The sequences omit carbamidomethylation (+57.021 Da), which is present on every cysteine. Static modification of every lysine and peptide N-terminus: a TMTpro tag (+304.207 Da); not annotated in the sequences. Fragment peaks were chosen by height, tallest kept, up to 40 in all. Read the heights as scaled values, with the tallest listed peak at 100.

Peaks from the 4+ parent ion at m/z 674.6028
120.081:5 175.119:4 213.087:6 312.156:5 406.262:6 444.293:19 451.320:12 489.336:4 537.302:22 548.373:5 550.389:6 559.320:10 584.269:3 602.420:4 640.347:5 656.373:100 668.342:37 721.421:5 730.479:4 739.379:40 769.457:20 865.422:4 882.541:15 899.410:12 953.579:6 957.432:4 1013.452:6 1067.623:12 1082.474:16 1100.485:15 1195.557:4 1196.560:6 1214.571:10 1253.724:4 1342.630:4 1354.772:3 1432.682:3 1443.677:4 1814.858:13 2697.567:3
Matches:
#1 TMMACGGSIQTSVNALIPDVLGR (99%)
Modifications: only the fixed ones; Mass error: -0.2 ppm; Explained intensity: 80%; Bond coverage: 17 of 22; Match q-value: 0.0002; From protein: T-complex protein 1 subunit eta (Cct7, A0A8I6AR12); Position in protein: 322-344; Protein's organism: Rattus norvegicus
Interpreted peaks: 175.119 y1 | 213.087 internal PD | 312.156 internal PDV | 406.262 b1 | 444.293 y4 | 537.302 b2 | 559.320 y5 | 640.347 a3 | 656.373 y6 | 668.342 b3 | 739.379 b4 | 769.457 y7 | 882.541 y8 | 899.410 b5 | 953.579 y9 | 1013.452 b7 | 1067.623 y10 | 1082.474 b8-H2O | 1100.485 b8 | 1195.557 b9-H2O | 1196.560 b9-H2O 13C | 1253.724 y12 | 1354.772 y13

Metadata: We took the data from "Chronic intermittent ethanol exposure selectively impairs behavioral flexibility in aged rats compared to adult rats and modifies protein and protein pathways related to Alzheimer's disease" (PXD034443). Organism: Rattus norvegicus. Sample conditions: material: hippocampus; time: aged (70 weeks old at start); tmt mix: ethanol gavage and water gavage rats; fraction: 12. Protease: trypsin. Which instrument? Q Exactive HF.